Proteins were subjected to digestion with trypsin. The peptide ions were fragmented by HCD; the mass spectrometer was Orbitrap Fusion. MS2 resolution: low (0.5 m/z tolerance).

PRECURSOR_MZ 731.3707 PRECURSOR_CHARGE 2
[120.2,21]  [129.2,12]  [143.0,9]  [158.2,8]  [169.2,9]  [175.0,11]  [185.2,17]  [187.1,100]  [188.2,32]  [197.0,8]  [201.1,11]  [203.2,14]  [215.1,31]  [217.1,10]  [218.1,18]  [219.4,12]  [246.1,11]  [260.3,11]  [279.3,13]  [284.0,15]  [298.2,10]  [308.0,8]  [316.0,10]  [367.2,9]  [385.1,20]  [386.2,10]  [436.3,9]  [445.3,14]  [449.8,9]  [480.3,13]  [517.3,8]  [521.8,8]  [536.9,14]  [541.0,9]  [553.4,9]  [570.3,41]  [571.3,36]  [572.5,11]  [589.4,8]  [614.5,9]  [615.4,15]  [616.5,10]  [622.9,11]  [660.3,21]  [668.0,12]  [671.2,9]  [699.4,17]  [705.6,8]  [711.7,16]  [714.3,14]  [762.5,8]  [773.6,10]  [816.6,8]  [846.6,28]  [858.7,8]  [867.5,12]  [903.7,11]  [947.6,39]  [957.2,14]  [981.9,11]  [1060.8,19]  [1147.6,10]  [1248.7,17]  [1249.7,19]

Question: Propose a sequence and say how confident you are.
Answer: TITDEELAEIEAK
Probability: 99%

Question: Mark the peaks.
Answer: 129.2 y1-H2O+; 187.1 a2+; 197.0 b2-H2O+; 201.1 y2-NH3+; 215.1 b2+; 218.1 y2+; 298.2 b3-H2O+; 316.0 b3+; 589.4 y5+; 660.3 y6+; 671.2 b6-H2O+; 773.6 y7+

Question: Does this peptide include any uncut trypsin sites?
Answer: Zero missed sites.

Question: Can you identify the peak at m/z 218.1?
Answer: m/z 218.1 is labelled y2+, which refers to the last 2 residues (AK), charge 1+.